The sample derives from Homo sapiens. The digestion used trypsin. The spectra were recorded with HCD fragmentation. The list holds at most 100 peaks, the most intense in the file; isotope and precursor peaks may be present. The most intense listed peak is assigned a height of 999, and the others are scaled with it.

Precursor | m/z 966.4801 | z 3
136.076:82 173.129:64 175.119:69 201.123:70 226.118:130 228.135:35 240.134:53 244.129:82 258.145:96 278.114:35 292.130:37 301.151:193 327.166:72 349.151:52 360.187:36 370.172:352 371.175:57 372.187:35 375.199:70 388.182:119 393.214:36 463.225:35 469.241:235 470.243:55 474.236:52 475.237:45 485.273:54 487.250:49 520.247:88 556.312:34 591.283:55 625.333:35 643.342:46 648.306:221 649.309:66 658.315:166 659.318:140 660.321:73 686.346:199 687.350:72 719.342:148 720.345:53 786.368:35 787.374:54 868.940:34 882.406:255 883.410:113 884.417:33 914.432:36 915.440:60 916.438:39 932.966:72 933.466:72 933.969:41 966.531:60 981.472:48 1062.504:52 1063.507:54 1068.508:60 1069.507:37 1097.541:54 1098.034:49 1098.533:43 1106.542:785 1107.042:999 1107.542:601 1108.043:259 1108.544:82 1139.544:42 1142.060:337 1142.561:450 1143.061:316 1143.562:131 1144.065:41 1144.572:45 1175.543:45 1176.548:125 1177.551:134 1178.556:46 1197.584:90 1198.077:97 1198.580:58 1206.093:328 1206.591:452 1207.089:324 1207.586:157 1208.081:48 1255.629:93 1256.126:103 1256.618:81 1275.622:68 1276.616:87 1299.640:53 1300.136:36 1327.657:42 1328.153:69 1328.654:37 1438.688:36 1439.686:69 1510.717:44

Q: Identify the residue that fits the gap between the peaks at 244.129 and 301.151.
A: The spacing comes out at 57.022. That corresponds to glycine (G), residue mass 57.021.

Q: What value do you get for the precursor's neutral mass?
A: The m/z less the proton mass (1.00728), all multiplied by 3, is 2896.418 Da.

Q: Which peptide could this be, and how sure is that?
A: {"[Carbamyl]-SLGSVQAPSYGARPVSSAASVYAGAGGSGSR": 0.99}

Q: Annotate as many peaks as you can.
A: {"1107.042": "y24++ M+1", "1106.542": "y24++", "1107.542": "y24++ M+2", "1206.591": "y26++ M+1", "1142.561": "y25++ M+1", "370.172": "b4-H2O", "1142.060": "y25++", "1206.093": "y26++", "1207.089": "y26++ M+2", "1143.061": "y25++ M+2", "1108.043": "y24++ M+3", "882.406": "y10", "469.241": "b5-H2O", "648.306": "y8", "686.346": "b7", "301.151": "b3", "1207.586": "y26++ M+3", "719.342": "y9", "1143.562": "y25++ M+3", "226.118": "b2-H2O", "388.182": "b4", "883.410": "y10 M+1", "1256.126": "y27++ M+1", "1198.077": "y26-NH3++ M+1", "258.145": "int. LGS", "1255.629": "y27++", "1197.584": "y26-NH3++", "520.247": "y6", "244.129": "b2", "136.076": "Imm-Y", "1256.618": "y27++ M+2", "933.466": "y21++ M+1", "687.350": "b7 M+1", "932.966": "y21++", "175.119": "y1", "1328.153": "y29++ M+1", "649.309": "y8 M+1", "1068.508": "y12", "1198.580": "y26-NH3++ M+2", "371.175": "b4-H2O M+1", "470.243": "b5-H2O M+1", "591.283": "y7", "1097.541": "y24-H2O++", "240.134": "int. LGS-H2O", "720.345": "y9 M+1", "1098.034": "y24-H2O++ M+1", "487.250": "b5", "981.472": "y11", "1098.533": "y24-H2O++ M+2", "1327.657": "y29++", "1139.544": "y13", "933.969": "y21++ M+2", "1069.507": "y12 M+1", "1328.654": "y29++ M+2", "292.130": "int. YGA", "360.187": "a4", "463.225": "y5", "372.187": "int. GSVQ", "228.135": "int. VQ", "868.940": "y19++", "884.417": "y10 M+2"}